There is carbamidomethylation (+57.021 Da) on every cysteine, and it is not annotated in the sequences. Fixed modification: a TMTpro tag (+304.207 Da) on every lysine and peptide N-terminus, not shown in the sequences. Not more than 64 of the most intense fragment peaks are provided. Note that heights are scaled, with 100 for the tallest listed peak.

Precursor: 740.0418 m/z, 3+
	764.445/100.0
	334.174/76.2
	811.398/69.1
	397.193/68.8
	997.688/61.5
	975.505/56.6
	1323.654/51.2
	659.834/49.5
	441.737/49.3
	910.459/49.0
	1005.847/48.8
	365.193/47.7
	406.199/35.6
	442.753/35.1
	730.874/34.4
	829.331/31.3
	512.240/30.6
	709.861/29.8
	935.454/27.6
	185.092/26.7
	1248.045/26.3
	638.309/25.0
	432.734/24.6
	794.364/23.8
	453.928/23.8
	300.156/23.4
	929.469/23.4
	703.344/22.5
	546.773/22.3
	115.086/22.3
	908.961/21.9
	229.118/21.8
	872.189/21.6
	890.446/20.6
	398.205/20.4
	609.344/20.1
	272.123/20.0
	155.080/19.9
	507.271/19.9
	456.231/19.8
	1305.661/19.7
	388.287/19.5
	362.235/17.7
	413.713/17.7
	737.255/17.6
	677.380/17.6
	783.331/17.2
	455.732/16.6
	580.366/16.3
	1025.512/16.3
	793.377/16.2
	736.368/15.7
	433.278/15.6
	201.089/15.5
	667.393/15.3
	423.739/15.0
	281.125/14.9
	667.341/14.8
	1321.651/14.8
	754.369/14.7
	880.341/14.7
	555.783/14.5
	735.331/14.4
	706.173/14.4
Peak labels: 580.37 y2, 667.39 y3, 764.45 y4, 667.34 b3, 754.37 b4, 811.40 b5, 910.46 b6, 736.37 b4-H2O, 793.38 b5-H2O, 794.36 b5-NH3, 975.51 b7-CH4SO, 1321.65 b11-H2O
Interpretation: SQM[Oxidation]SGVEAAASDPSEK
Est. probability: 90%
PTMs: oxidation on M3
Chemical formula: C79[13C]14H154N20[15N]4O35S
Mass error: -2.0 ppm
Backbone bonds with an ion: 7 of 15
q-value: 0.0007
Taxon: Homo sapiens
Neutral mass: 2217.104 Da
Residues the ladder does not order: S1-M3, E7-D12, E15-K16

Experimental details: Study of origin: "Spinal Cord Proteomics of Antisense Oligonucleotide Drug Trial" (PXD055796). In terms of species, the sample is from Homo sapiens. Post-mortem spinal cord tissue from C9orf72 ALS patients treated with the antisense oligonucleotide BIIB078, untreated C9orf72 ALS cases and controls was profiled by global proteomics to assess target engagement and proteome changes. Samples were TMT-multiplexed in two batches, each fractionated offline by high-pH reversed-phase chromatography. Sample conditions: run type: fraction series; material: spinal cord tissue; extract: high-pH reversed-phase peptide fraction; fraction: 54. Proteolytic enzyme: trypsin. Tandem mass spectra were obtained on Orbitrap Astral by means of HCD fragmentation.